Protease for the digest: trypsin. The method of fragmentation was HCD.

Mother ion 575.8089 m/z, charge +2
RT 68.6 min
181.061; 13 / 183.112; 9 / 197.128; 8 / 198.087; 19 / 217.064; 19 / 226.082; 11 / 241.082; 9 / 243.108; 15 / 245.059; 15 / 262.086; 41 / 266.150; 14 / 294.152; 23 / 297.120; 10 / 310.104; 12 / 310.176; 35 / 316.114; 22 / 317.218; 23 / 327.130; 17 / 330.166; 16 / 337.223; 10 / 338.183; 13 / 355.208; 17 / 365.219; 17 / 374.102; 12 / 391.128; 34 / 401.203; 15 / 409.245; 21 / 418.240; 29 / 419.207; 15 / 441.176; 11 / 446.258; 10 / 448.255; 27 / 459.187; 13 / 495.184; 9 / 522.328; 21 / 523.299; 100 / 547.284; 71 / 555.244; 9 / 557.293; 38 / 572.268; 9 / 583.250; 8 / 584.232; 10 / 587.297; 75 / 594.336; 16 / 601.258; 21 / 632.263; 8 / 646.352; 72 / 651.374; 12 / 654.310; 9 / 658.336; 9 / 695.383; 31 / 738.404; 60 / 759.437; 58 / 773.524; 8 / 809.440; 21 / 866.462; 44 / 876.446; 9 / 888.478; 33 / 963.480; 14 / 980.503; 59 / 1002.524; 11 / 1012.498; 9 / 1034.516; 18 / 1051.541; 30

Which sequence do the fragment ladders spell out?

The precursor at m/z 575.8089, charge 2+, has a neutral mass of 1149.603 Da.

y fragments, read from the C-terminus, starting with one water and one proton (19.018):
y2 310.176: +291.158 = a gap consistent with K + Y
y3 409.245: +99.069 = V
y4 522.328: +113.083 = L/I
y5 651.374: +129.046 = E
y6 738.404: +87.030 = S
y7 809.440: +71.036 = A
y8 866.462: +57.022 = G
y9 980.503: +114.041 = N
y10 1051.541: +71.038 = A
Whole peptide (MH+) minus the last y ion: 99.07 = V

Combined: VANGASELV[gap 291.158]. These steps give only the mass of each gap. L is written for L/I.

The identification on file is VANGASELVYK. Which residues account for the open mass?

YK accounts for the 291.158 gap (calc. 291.158).
Peptide mass: 1149.603 Da (calculated).

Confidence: high, 99%
Ion assignments: y2 +YK 310.176; y3 +V 409.245; y4 +L 522.328; y5 +E 651.374; y6 +S 738.404; y7 +A 809.440; y8 +G 866.462; y9 +N 980.503; y10 +A 1051.541; y9-NH3 963.480; y10-NH3 1034.516; internal ANG 243.108; internal SEL 330.166; internal ASEL 401.203
Probably mixed in: M(+15.99)NELVEAATR, charge 2, m/z 575.28; its peaks: b2 262.086; b3 391.128; y4 418.240; y5 547.284; y6 646.352; y7 759.437; y8 888.478; y9 1002.524